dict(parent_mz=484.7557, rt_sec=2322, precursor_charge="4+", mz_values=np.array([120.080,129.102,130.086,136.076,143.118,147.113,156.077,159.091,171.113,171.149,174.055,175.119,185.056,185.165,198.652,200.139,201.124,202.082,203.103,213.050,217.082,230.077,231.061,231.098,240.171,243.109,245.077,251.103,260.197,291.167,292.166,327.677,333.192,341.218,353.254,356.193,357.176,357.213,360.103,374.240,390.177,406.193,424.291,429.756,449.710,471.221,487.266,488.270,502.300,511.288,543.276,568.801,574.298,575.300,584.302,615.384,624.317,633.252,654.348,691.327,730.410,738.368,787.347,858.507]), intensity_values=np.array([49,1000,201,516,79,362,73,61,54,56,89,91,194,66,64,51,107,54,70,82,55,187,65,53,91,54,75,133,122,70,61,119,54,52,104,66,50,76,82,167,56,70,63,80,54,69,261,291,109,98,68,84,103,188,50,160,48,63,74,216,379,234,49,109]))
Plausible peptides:
  KKLADDEDYKDIQNLK [confident, 99%]
Theoretical neutral mass: 1934.9949 Da | Precursor mass error: -0.6 ppm | Matched intensity: 57% | Source protein: Spectrin alpha chain, erythrocytic 1 (SPTA1, P02549) | Location: 602-617 | Observed mass: 1934.994 Da | Residues the ladder does not order: L3-E7
Peak assignments:
m/z 129.102: b2(2+)
m/z 130.086: y1-17
m/z 136.076: imm(Y)
m/z 147.113: y1
m/z 217.082: internal DE-28
m/z 231.061: internal DD
m/z 240.171: b2-17
m/z 243.109: internal QN
m/z 245.077: internal DE
m/z 260.197: y2
m/z 292.166: internal YK
m/z 327.677: b6-17(2+)
m/z 353.254: b3-17
m/z 356.193: internal IQN
m/z 357.176: internal DIQ
m/z 357.213: y3-17
m/z 360.103: internal DDE
m/z 374.240: y3
m/z 424.291: b4-17
m/z 429.756: y7(2+)
m/z 449.710: b8-17(2+)
m/z 471.221: internal DIQN
m/z 502.300: y4
m/z 511.288: y8(2+)
m/z 568.801: y9(2+)
m/z 615.384: y5
m/z 624.317: y10-18(2+)
m/z 654.348: b6-17
m/z 730.410: y6
m/z 858.507: y7

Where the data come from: The sample originates from Homo sapiens. Experimental condition: clinical group: histologically normal; time: fetal; material: liver; extract: basic reversed-phase peptide fractionation; method: basic reversed-phase fractionation, LTQ Orbitrap Elite; fraction: 10. Digestion protease: trypsin. The fragments were produced by HCD.